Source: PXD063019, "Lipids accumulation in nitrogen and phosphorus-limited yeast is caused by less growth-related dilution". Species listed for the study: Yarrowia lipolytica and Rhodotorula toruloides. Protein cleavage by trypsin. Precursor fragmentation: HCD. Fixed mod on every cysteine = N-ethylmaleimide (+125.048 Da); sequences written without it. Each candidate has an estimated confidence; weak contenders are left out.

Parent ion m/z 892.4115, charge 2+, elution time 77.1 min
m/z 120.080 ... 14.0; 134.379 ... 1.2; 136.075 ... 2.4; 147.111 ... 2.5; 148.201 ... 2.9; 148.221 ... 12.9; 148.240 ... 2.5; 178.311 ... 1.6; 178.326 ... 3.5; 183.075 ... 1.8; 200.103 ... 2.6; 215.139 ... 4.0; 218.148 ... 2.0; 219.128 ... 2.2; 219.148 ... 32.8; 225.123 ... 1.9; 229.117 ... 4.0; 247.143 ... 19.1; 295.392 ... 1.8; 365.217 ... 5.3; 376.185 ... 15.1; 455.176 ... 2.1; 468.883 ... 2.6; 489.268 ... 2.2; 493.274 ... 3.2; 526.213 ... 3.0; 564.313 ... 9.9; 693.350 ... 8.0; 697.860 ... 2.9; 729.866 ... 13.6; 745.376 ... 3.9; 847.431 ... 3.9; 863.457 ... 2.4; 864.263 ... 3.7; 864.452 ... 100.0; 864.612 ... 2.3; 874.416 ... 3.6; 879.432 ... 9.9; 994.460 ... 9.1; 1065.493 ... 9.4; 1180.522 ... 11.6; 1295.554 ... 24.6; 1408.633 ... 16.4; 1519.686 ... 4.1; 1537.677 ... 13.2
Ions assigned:
mz,ion
147.11,y(1) +K
218.15,y(2) +A
365.22,y(3) +F
493.27,y(4) +Q
564.31,y(5) +A
693.35,y(6) +E
879.43,y(7) +W
994.46,y(8) +D
1065.49,y(9) +A
1180.52,y(10) +D
1295.55,y(11) +D
1408.63,y(12) +L
1537.68,y(13) +E
247.14,b(2) +FV
376.19,b(3) +E
489.27,b(4) +L
219.15,a(2)
200.10,internal AQ
229.12,internal VE
120.08,imm F
Possible sequences:
- FVELDDADWEAQFAK	0.99
Elemental formula: C82H114N18O27 | Intensity explained: 53% | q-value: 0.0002 | Precursor neutral mass: 1782.808 Da | Residues the ladder does not order: F1-V2